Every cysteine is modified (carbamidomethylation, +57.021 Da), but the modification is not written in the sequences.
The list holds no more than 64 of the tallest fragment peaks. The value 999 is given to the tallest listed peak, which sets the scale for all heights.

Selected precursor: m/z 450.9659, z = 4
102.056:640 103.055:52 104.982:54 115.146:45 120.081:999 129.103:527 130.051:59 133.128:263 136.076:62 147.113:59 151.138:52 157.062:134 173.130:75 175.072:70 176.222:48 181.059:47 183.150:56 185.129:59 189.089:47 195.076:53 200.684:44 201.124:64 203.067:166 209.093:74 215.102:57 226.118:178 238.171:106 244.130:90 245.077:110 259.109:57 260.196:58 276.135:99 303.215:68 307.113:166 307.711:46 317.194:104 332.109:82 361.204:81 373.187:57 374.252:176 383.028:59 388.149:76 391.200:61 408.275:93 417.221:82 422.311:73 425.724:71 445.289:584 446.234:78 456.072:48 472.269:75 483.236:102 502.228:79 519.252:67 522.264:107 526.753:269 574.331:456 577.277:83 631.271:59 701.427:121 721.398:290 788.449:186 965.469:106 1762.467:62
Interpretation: DKFQETSDEFEAARK [0.99]
Chemical formula: C77H117N21O29; Theoretical neutral mass: 1799.8326 Da; Mass error: +1.0 ppm; Share of listed intensity explained: 66%; Protein: Structural maintenance of chromosomes protein 1A (SMC1A, Q14683); Order taken from the database: D1-K2
Annotated peaks: 102.056 -> immonium E; 120.081 -> immonium F; 129.103 -> y1-H2O; 147.113 -> y1; 175.072 -> internal-SD-CO; 189.089 -> internal-TS; 203.067 -> internal-SD; 226.118 -> b2-H2O; 244.130 -> b2; 245.077 -> internal-DE; 276.135 -> internal-FQ; 303.215 -> y2; 332.109 -> internal-SDE; 361.204 -> y6 2+; 373.187 -> b3-H2O; 374.252 -> y3; 391.200 -> b3; 425.724 -> y7 2+; 445.289 -> y4; 483.236 -> y8 2+; 502.228 -> b4-NH3; 519.252 -> b4; 526.753 -> y9 2+; 574.331 -> y5; 577.277 -> y10 2+; 631.271 -> b5-NH3; 721.398 -> y6; 965.469 -> y8

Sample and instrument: Organism: Homo sapiens. Conditions of this sample: material: cultured cells; method: SILAC triplex (light, medium, heavy), Q Exactive HCD DDA; mixed cell types: embryonic stem cells, embryonic stem cell-derived MSC, bone marrow-derived MSC; extract: nuclear protein fraction; fraction: 2. The protein sample was treated with trypsin for digestion. Peptides were fragmented with HCD.